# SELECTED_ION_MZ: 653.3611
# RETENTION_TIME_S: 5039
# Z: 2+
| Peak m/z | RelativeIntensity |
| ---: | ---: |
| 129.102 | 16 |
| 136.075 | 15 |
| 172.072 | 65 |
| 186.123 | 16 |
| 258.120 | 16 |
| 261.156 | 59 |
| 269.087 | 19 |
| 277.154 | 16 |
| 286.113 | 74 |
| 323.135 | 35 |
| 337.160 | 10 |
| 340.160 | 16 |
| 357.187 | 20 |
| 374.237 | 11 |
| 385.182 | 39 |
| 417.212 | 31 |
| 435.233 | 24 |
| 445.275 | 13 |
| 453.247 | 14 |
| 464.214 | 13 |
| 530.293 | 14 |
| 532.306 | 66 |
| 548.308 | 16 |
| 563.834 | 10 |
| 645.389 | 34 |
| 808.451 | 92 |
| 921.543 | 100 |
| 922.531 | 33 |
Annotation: 261.156 (y2), 374.237 (y3), 445.275 (y4), 532.306 (y5), 645.389 (y6), 808.451 (y7), 921.543 (y8), 172.072 (b2), 286.113 (b3), 385.182 (b4), 129.102 (y1-H2O), 269.087 (b3-NH3), 258.120 (a3), 357.187 (a4), 277.154 (int LY), 136.075 (immonium Y)
Ranked matches: {"GNNVLYISAINK": "confident"}
PTMs: none
Molecular formula: C58H96N16O18
Share of listed intensity explained: 74%
Bonds covered: 9 of 11
Protein's organism: Chlamydomonas reinhardtii
Measured neutral mass: 1304.708 Da

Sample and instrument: Biological source: Chlamydomonas reinhardtii. Proteolysis was carried out with trypsin. Source instrument: Orbitrap Fusion.